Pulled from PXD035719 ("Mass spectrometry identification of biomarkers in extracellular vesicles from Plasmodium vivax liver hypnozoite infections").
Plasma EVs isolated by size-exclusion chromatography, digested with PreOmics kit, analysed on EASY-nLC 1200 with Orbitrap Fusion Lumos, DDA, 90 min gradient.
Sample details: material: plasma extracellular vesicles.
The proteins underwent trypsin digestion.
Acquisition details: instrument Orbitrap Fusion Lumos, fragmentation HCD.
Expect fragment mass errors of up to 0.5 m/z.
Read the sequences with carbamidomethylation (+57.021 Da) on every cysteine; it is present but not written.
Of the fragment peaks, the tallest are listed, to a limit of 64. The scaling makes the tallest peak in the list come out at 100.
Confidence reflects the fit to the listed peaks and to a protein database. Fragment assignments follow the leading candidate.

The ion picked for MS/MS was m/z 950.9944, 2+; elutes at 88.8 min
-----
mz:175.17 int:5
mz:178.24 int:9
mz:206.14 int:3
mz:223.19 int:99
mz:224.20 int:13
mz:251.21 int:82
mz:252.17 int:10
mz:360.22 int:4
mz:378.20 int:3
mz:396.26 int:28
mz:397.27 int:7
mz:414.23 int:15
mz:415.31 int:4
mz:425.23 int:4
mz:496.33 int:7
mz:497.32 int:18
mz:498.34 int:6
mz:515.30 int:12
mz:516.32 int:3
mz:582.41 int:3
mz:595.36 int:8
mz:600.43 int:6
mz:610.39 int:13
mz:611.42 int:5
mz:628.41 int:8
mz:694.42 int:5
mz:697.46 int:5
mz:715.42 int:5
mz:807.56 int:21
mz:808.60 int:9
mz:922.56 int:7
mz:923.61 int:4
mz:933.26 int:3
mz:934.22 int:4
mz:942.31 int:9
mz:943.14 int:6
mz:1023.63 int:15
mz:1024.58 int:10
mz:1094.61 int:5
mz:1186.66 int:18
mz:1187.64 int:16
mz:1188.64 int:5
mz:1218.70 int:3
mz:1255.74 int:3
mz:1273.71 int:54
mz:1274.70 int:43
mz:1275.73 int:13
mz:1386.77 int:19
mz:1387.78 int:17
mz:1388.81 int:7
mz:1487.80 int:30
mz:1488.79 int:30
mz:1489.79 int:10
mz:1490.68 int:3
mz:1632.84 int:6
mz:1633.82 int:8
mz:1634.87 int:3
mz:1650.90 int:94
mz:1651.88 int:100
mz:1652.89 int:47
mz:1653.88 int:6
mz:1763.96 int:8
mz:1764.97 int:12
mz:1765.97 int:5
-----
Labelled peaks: 175.17 (y1), 425.23 (y3), 496.33 (y4), 595.36 (y5), 694.42 (y6), 807.56 (y7), 922.56 (y8), 1023.63 (y9), 1186.66 (y10), 1273.71 (y11), 1386.77 (y12), 1487.80 (y13), 1650.90 (y14), 1763.96 (y15), 251.21 (b2), 414.23 (b3), 515.30 (b4), 628.41 (b5), 715.42 (b6), 1094.61 (b9), 1255.74 (y11-H2O), 1632.84 (y14-H2O), 1633.82 (y14-NH3), 396.26 (b3-H2O), 497.32 (b4-H2O), 610.39 (b5-H2O), 697.46 (b6-H2O), 223.19 (a2), 600.43 (a5), 942.31 (prec-H2O++), 415.31 (b3 isotope), 498.34 (b4-H2O isotope), 516.32 (b4 isotope), 808.60 (y7 isotope), 923.61 (y8 isotope), 1024.58 (y9 isotope), 1187.64 (y10 isotope), 1274.70 (y11 isotope), 1488.79 (y13 isotope), 1634.87 (y14-NH3 isotope), 1651.88 (y14 isotope)
Best hit: HIYTISYTDLVVASYR, 99%
Formula: C88H133N21O26
Theoretical neutral mass: 1899.9731 Da
Bond coverage: 14 of 15
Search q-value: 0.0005
Measured neutral mass: 1899.974 Da
Order not fixed by the main ion series: S14-Y15